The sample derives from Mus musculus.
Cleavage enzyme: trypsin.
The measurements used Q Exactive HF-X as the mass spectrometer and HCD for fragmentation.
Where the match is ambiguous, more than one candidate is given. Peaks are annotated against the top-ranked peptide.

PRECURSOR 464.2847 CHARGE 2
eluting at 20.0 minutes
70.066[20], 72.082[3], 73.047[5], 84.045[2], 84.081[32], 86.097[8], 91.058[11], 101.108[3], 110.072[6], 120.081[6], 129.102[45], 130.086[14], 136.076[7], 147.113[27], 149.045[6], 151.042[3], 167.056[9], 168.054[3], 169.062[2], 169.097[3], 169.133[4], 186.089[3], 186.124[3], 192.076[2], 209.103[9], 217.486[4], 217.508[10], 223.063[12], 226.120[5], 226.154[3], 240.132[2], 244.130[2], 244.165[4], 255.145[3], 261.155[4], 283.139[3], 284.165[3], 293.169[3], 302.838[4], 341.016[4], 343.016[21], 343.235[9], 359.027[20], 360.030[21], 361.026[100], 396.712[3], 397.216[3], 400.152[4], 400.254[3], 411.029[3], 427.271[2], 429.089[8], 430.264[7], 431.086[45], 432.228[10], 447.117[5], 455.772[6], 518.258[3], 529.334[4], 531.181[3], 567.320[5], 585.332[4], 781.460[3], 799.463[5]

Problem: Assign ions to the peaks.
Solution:
147.113,y1 +K
343.235,y3 +PV
430.264,y4 +S
529.334,y5 +V
799.463,y8 +GNV
186.124,b2 +KG
585.332,b6
293.169,b6(2+)
781.460,b8 +PV
129.102,y1-H2O
130.086,y1-NH3
169.097,b2-NH3
283.139,b3-NH3
567.320,b6-H2O
284.165,b6-H2O(2+)
101.108,a1
455.772,precursor-NH3(2+)
70.066,immonium P
72.082,immonium V
84.081,immonium K-NH3

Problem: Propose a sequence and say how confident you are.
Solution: KGNVVSPVK (confident, 99%)

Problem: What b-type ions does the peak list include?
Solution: b2, b6 and b8.

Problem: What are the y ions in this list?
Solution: y1, y3, y4, y5 and y8.

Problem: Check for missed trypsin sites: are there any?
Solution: Count: 1. Location: after K1.